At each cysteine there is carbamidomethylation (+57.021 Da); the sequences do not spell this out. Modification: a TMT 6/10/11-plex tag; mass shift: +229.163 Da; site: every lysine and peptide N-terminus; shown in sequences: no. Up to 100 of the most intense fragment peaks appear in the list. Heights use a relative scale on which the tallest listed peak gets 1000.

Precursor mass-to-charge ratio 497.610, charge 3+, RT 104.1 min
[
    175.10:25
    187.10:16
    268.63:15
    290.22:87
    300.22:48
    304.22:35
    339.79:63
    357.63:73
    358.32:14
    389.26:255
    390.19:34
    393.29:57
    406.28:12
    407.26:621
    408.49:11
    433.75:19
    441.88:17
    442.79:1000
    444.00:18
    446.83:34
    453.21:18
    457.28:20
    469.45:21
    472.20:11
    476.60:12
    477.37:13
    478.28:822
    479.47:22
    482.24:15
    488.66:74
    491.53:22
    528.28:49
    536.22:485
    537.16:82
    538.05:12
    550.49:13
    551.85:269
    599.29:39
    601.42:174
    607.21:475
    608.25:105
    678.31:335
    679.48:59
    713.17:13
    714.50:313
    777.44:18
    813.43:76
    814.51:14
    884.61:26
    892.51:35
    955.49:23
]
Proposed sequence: VQAADVAAFVDR, 99%
Mods: only the fixed ones; Molecular formula: C63[13C]4H108N17[15N]O20; Monoisotopic mass: 1489.8092 Da; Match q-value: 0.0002; Protein match: Cullin 1 (PAPYR_2292, A0ABQ8UQZ9); Stretches of unproven order: V1-A3
Interpreted peaks:
175.10  y1
290.22  y2
304.22  y5++
339.79  y6++
389.26  y3 or y7++
407.26  b6++
442.79  b7++
446.83  y8++
469.45  b8-H2O++
478.28  b8++
528.28  b3
536.22  y4
537.16  y4 13C
551.85  b9++
599.29  b4
601.42  b10++
607.21  y5
608.25  y5 13C
678.31  y6
679.48  y6 13C
714.50  b5
813.43  b6
814.51  b6 13C
884.61  b7
892.51  y8
955.49  b8

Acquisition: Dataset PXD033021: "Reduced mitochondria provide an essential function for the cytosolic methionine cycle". The sample material stems from Paratrimastix pyriformis. Digestion of the proteins employed trypsin. MS instrument: Orbitrap Fusion | fragmentation: CID. Low-resolution MS/MS; allow 0.5 m/z on fragment masses.